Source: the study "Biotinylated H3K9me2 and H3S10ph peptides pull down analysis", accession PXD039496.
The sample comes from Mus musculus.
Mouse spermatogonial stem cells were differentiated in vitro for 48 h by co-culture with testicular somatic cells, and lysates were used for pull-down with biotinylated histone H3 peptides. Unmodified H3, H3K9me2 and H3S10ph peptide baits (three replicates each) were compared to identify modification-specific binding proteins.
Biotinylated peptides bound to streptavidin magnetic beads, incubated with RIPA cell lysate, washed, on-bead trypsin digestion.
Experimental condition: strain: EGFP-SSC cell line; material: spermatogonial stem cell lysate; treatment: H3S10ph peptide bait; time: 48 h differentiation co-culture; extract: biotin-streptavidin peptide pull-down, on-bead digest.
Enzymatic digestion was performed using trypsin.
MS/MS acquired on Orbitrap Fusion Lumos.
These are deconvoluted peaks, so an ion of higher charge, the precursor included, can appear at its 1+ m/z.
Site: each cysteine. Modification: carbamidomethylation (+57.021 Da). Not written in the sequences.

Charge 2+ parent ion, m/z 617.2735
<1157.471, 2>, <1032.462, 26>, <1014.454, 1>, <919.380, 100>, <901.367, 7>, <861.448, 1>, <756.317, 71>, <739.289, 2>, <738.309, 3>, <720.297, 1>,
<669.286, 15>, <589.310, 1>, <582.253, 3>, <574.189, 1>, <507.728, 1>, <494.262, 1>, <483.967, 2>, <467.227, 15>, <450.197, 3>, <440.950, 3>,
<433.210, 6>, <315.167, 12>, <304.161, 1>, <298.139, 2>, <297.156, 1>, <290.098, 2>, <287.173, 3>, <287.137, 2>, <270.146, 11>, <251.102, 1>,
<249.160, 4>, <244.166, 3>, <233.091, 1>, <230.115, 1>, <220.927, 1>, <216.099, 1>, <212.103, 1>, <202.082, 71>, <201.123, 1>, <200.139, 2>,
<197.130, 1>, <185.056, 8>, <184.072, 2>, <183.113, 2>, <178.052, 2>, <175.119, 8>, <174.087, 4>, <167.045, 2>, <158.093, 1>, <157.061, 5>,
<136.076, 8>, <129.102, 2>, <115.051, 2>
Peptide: SNIYSSDYER 99%
Monoisotopic mass: 1232.5309 Da | Mass error: +1.2 ppm | Share of listed intensity explained: 86% | Bonds covered: 8 of 9 | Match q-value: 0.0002 | Stretches of unproven order: S1-N2
Assignments: immonium Y = 136.076; y1-NH3 = 158.093; a2 = 174.087; y1 = 175.119; b2-H2O = 184.072; b2-NH3 = 185.056; b2 = 202.082; int. YS-H2O = 233.091; int. YS = 251.102; y2-NH3 = 287.137; a3 = 287.173; int. SSD = 290.098; b3-H2O = 297.156; b3-NH3 = 298.139; y2 = 304.161; b3 = 315.167; y3-NH3 = 450.197; y3 = 467.227; y8-H2O 2+ = 507.728; y4 = 582.253; y5 = 669.286; y6-H2O = 738.309; y6-NH3 = 739.289; y6 = 756.317; y7-H2O = 901.367; y7 = 919.380; y8-H2O = 1014.454; y8 = 1032.462